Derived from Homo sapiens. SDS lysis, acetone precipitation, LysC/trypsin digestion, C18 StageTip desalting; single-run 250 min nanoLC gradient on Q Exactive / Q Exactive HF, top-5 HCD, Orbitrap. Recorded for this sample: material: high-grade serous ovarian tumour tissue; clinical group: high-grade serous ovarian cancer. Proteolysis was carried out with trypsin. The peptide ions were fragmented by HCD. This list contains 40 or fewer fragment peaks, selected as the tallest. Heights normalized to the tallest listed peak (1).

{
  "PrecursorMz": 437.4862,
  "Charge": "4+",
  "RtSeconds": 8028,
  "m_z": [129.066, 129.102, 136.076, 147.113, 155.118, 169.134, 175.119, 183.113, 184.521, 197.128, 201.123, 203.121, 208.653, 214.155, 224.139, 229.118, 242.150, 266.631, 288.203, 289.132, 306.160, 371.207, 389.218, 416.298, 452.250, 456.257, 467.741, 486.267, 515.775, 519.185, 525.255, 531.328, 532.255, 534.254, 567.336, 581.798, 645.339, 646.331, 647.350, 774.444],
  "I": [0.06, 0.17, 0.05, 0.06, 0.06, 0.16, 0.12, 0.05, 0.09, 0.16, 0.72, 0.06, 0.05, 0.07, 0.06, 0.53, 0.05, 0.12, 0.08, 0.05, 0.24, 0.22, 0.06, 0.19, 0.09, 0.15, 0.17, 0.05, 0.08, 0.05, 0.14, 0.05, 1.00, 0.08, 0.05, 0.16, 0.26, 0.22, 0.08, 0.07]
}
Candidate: QIFPVLDC(cam)KDDLRK
ID confidence: 99%
PTMs: carbamidomethylation on C8 | Molecular formula: C77H127N21O23S | Mass error: +1.3 ppm | Share of listed intensity explained: 26% | From protein: ATP-dependent RNA helicase SUPV3L1, mitochondrial (SUPV3L1, Q8IYB8) | Order taken from the database: Q1-I2, K9-D10, L12-R13
Assigned peaks: 129.10 y1-H2O, 147.11 y1, 208.65 y3^2+, 214.16 a2, 224.14 b2-H2O, 242.15 b2, 371.21 b3-H2O, 389.22 b3, 416.30 y3, 467.74 y7^2+, 486.27 b4, 519.19 internal DC(cam)KD, 525.26 y8^2+, 531.33 y4, 581.80 y9^2+, 774.44 y6